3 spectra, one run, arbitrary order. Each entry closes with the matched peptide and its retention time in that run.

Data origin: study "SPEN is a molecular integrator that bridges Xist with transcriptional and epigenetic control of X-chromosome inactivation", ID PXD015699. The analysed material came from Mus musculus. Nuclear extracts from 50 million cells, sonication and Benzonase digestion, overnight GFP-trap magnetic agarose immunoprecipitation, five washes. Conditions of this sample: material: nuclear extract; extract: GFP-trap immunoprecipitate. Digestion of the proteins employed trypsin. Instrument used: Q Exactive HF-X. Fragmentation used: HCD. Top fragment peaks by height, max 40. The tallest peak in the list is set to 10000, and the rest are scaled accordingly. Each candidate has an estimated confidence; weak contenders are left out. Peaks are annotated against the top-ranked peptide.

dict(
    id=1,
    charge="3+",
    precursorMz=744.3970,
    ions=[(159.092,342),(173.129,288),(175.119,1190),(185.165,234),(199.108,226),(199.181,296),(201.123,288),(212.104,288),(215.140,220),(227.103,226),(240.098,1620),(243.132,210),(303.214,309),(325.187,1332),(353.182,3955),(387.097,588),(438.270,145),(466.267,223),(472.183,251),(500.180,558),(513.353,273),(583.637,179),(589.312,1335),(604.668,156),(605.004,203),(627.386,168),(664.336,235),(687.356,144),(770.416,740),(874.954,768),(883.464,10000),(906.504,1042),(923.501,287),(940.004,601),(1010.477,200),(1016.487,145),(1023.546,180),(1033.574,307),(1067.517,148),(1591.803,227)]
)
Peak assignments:
y15^2: 883.464
b3: 353.182
b2: 240.098
a3: 325.187
y1: 175.119
y15-NH3^2: 874.954
y13^2: 770.416
y16^2: 940.004
y2: 303.214
a2: 212.104
y4: 513.353
y11^2: 664.336
int. PE: 227.103
int. PE-CO: 199.108
b4: 466.267
a4: 438.270
Putative peptide: [-17.0265]-QQLLPELVRNGDEENPLKR
Estimated confidence: high
Recorded at 70.4 min

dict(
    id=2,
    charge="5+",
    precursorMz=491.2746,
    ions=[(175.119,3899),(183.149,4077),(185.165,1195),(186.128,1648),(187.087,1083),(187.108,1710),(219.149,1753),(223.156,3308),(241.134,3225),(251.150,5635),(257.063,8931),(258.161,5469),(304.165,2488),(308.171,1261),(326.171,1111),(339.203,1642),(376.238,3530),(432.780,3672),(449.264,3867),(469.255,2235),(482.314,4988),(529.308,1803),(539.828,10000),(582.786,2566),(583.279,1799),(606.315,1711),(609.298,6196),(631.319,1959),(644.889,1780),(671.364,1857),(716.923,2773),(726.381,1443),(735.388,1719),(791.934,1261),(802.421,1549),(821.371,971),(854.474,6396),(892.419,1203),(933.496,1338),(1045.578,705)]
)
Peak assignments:
y9^2: 539.828
b6: 609.298
b2: 251.150
y8^2: 482.314
y1: 175.119
y7^2: 432.780
y6^2: 376.238
a2: 223.156
y13^2: 716.923
b12^2: 582.786
int. VS: 187.108
b3: 308.171
b9: 892.419
int. PID: 326.171
Putative peptide: HLGVSDPDAKGSPIDVLHGLIRR
Estimated confidence: high
Recorded at 59.3 min

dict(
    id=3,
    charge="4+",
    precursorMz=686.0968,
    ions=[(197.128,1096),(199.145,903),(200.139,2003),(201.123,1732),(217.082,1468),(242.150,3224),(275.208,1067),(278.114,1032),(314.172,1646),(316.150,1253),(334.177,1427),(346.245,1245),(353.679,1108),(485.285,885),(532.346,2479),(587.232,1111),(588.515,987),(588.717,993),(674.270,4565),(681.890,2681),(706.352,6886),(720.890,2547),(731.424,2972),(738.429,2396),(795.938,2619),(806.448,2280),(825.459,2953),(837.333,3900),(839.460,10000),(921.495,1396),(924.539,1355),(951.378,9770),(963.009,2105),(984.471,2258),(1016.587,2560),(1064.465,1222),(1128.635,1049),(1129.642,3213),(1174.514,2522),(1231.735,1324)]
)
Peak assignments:
y15^2: 839.460
b8: 951.378
b6: 674.270
b7: 837.333
y13^2: 731.424
y12^2: 681.890
y14^2: 795.938
y9: 1016.587
y5: 532.346
int. AK: 200.139
int. IS: 201.123
int. ES: 217.082
y11: 1231.735
int. SEV: 316.150
y3: 346.245
b9: 1064.465
b5: 587.232
y2: 275.208
int. YN: 278.114
Putative peptide: GREDESYNISEVMSKEEILSVAKK
Estimated confidence: high
Recorded at 58.9 min